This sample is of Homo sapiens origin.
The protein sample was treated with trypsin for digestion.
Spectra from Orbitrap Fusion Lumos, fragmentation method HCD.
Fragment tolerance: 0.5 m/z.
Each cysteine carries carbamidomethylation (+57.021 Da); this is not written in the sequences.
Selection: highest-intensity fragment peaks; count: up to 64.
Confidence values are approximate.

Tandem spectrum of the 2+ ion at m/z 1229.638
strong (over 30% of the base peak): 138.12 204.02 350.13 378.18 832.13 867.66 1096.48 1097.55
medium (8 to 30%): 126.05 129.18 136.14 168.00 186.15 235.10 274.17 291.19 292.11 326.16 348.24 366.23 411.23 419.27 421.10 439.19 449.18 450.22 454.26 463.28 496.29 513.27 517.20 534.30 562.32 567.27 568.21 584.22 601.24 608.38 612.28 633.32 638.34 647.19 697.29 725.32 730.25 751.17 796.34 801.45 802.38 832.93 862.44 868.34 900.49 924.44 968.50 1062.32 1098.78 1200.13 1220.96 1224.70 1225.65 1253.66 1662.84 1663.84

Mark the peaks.
y(1)-H2O+ (129.18) | imm(Y) (136.14) | a(2)+ (235.10) | y(3)-NH3+ (274.17) | y(3)+ (291.19) | a(3)+ (350.13) | b(3)+ (378.18) | b(4)+ (449.18) | b(4)+ isotope (450.22) | y(4)+ (454.26) | a(5)+ or y(5)-NH3+ (584.22) | y(5)+ (601.24) | b(5)+ (612.28) | a(6)+ (697.29) | b(6)+ (725.32) | y(6)+ (730.25) | b(7)+ (796.34) | y(7)+ (801.45) | y(15)++ (832.13) | y(16)++ (867.66) | y(8)+ (900.49) | y(10)+ (1096.48) | y(10)+ isotope (1097.55) | precursor-H2O++ (1220.96) | y(11)+ (1224.70) | y(11)+ isotope (1225.65) | y(15)+ (1662.84) | y(15)+ isotope (1663.84)

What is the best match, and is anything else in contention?
VYDAYLAPNNLKPVVAEFYGSK
Confidence: very strong
Other possibilities: nothing close

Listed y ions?
y3, y4, y5, y6, y7, y8, y10, y11, y15 and y16.

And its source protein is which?
Serotransferrin (TF, P02787), residues 86 to 107.

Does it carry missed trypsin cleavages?
Zero missed sites.

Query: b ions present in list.
b3, b4, b5, b6 and b7.